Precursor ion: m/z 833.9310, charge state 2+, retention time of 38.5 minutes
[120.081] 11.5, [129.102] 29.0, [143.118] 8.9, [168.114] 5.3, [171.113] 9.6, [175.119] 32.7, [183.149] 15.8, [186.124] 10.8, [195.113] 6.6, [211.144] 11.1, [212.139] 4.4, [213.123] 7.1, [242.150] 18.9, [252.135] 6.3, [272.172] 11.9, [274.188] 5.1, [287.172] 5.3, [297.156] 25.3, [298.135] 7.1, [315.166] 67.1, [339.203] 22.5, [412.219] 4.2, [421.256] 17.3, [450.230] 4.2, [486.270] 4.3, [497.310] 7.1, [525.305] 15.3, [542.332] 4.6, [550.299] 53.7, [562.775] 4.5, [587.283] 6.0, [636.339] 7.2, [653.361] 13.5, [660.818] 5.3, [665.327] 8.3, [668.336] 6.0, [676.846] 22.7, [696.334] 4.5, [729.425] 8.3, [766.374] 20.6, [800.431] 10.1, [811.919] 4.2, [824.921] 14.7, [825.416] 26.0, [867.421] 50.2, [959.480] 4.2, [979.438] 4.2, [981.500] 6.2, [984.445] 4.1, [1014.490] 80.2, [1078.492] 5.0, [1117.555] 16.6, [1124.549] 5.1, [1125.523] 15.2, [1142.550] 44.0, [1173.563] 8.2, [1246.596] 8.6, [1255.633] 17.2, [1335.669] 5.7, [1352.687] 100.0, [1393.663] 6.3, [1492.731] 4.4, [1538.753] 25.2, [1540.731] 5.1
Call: KGEPLQFTTDEFVR
Probability: 99%
Modified residues: none
Elemental formula: C75H115N19O24
Bonds covered: 13 of 13
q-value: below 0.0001
Observed mass: 1665.847 Da
Order taken from the database: none
Interpreted peaks:
- 1352.687: y11
- 1014.490: y8
- 315.166: b3
- 550.299: y4
- 867.421: y7
- 1142.550: y9
- 175.119: y1
- 825.416: precursor-NH3²⁺
- 297.156: b3-H2O
- 1538.753: y13
- 676.846: y11²⁺
- 339.203: int PLQ
- 766.374: y6
- 242.150: int LQ
- 421.256: y3
- 1255.633: y10
- 1117.555: b10
- 183.149: int PL-CO
- 525.305: b5
- 1125.523: y9-NH3
- 824.921: precursor-H2O²⁺
- 653.361: b6
- 120.081: F immonium
- 211.144: int PL
- 186.124: b2
- 800.431: b7
- 1246.596: b11
- 665.327: y5
- 636.339: b6-NH3
- 497.310: a5
- 1393.663: b12
- 668.336: y11-NH3²⁺
- 1335.669: y11-NH3
- 287.172: a3
- 168.114: b2-H2O
- 274.188: y2
- 562.775: y9-H2O²⁺
- 1492.731: b13
- 486.270: int PLQF
- 412.219: b4

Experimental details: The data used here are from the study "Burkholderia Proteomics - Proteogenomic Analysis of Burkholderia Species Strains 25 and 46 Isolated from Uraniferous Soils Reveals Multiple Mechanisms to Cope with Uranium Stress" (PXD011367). Sample species: Burkholderia sp. H5.7(2011). The digestion used trypsin. Instrument | Q Exactive.